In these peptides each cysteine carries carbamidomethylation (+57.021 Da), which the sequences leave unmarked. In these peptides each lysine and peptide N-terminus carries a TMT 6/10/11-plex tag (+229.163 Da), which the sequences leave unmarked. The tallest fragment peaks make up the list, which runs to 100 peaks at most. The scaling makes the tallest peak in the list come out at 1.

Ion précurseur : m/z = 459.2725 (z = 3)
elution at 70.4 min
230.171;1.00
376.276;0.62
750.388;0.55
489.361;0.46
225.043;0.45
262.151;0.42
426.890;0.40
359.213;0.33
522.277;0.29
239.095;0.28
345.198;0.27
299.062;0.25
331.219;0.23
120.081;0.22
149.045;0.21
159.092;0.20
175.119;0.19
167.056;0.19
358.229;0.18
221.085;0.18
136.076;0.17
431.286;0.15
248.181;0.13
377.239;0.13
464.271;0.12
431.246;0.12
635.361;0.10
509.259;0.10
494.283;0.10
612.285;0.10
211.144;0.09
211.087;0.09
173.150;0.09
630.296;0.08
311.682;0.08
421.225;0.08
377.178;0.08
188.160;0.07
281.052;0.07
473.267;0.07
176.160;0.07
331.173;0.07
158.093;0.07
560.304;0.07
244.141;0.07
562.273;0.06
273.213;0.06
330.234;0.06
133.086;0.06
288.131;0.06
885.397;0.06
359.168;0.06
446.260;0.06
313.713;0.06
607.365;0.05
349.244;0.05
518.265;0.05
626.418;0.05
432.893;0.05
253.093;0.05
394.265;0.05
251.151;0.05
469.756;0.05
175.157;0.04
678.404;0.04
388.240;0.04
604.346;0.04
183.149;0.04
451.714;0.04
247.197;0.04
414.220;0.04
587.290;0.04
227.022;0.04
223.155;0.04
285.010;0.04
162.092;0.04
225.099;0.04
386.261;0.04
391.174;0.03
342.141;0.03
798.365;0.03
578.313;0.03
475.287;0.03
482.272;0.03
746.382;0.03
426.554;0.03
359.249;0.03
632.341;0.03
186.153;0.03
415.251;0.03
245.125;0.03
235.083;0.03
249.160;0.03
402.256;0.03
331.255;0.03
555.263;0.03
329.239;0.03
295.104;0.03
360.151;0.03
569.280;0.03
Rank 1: EYIDHLK - confident, 98%
PTMs: only the fixed ones
Calculated mass: 1374.7913 Da
Backbone bonds with an ion: 6 of 6
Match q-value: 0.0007
Protein: SURP and G-patch domain-containing protein 2 (Sugp2, Q8CH09)
Order not fixed by the main ion series: none
Marked peaks: 230.171 -> intact tag; 376.276 -> y1; 750.388 -> b4; 489.361 -> y2; 359.213 -> b1; 522.277 -> b2; 331.219 -> a1; 136.076 -> Y immonium; 635.361 -> b3; 494.283 -> a2; 313.713 -> y3 2+; 607.365 -> a3; 626.418 -> y3; 359.249 -> y1-NH3

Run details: The sample derives from Mus musculus. Digestion enzyme: trypsin. Instrument | Orbitrap Fusion Lumos.